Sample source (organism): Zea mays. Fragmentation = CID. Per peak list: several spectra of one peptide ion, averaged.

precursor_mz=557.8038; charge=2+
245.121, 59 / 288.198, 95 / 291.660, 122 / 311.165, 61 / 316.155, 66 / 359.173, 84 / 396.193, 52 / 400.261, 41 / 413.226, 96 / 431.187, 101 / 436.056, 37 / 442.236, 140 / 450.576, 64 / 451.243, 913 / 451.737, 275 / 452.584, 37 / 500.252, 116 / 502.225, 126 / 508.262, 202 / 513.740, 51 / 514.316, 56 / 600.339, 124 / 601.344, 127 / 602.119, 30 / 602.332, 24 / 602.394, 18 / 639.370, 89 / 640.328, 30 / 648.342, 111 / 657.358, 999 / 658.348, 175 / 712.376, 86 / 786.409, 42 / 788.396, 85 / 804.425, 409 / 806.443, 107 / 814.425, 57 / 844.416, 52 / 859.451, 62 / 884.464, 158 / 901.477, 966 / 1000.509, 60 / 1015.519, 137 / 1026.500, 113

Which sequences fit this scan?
{"VNPFGEAKPR": 0.99}

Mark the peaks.
657.358 = y6, 901.477 = y8, 451.243 = y8++, 804.425 = y7, 451.737 = y8++ 13C, 508.262 = y9++, 442.236 = y8-H2O++, 1015.519 = y9, 502.225 = internal PFGEA, 600.339 = y5, 431.187 = internal PFGE, 359.173 = internal NPF, 311.165 = b3, 245.121 = internal PF, 786.409 = y7-H2O, 400.261 = y3, 640.328 = y6-NH3

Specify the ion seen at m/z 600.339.
mz=600.339; ion=y5; description=the last 5 residues (EAKPR), charge 1+

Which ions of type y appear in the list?
y3, y5, y6, y7, y8 and y9.

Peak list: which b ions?
b3.